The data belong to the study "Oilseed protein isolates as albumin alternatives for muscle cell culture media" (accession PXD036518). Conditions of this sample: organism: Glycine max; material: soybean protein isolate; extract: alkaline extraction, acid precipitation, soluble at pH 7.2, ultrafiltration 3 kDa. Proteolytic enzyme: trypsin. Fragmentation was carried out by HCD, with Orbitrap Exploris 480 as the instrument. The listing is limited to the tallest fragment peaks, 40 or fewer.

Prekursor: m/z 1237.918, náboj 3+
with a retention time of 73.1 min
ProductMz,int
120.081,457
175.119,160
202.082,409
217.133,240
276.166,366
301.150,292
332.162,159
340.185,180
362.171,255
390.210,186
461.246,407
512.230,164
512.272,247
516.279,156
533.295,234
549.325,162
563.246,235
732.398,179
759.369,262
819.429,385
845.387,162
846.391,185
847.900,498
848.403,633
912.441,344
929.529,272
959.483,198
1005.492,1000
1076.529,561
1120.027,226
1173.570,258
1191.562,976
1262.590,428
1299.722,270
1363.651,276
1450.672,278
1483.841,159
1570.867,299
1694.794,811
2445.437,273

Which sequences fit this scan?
{"SNVFDPVSLDVWDPLEGFPFSTAN[Deamidated]AGESSAIANTR": "99%"}

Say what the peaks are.
120.081 = F immonium, 175.119 = y(1), 202.082 = b(2), 276.166 = y(2), 301.150 = b(3), 332.162 = internal PFS, 340.185 = internal PLE, 362.171 = internal VFD, 390.210 = y(3), 461.246 = y(4), 512.272 = internal PVSLD, 563.246 = b(5), 732.398 = y(7), 759.369 = b(7), 819.429 = y(8), 846.391 = b(8), 847.900 = y(17)(2+), 848.403 = y(17)(2+) iso1, 959.483 = b(9), 1005.492 = y(10), 1076.529 = y(11), 1173.570 = b(11), 1191.562 = y(12), 1262.590 = y(13), 1363.651 = y(14), 1450.672 = y(15), 1694.794 = y(17)